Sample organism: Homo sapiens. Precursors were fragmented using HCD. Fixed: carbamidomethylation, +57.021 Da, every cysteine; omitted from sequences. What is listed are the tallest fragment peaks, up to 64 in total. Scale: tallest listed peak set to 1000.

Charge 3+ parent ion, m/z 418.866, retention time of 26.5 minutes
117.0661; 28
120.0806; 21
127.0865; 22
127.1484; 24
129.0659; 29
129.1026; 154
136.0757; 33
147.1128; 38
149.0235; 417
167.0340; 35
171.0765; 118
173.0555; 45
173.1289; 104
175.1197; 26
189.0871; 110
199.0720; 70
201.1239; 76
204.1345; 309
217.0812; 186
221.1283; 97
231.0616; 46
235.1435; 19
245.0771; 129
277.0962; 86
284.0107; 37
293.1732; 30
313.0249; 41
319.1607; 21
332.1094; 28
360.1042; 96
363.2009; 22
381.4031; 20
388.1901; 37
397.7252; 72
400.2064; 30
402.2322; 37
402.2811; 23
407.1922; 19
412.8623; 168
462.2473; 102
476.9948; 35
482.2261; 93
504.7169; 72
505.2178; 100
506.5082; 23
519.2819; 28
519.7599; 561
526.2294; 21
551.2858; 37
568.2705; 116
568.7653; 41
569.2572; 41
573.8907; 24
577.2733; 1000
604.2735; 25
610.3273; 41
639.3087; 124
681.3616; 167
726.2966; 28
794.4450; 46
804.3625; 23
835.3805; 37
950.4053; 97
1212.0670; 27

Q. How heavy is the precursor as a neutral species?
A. Mass (neutral) 1253.576 Da, computed as (m/z − 1.00728) × 3.

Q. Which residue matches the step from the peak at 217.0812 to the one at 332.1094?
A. Gap of 115.0282 observed, consistent with residue mass 115.0269 for aspartate (D).

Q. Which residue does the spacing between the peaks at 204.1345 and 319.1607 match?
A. A difference of 115.0262 is observed; it matches aspartate (D), residue mass 115.0269.

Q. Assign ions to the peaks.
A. 147.11: y1 +K, 204.13: y2 +G, 319.16: y3 +D, 482.23: y4 +Y, 610.33: y5 +K, 681.36: y6 +A, 794.45: y7 +I, 397.73: y7^2, 462.25: y8^2 +E, 519.76: y9^2 +D, 577.27: y10^2 +D, 217.08: b2 +TD, 332.11: b3 +D, 526.23: b9^2, 129.10: y1-18, 568.27: y10-18^2, 568.77: y10-17^2, 199.07: b2-18, 189.09: a2, 412.86: prec-18^3, 173.06: int DG, 231.06: int DD, 245.08: int DE, 360.10: int DDE, 363.20: int AKY, 407.19: int KYD, 136.08: imm. Y

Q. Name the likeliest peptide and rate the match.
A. TDDEIAKYDGK
Est. probability: 0.99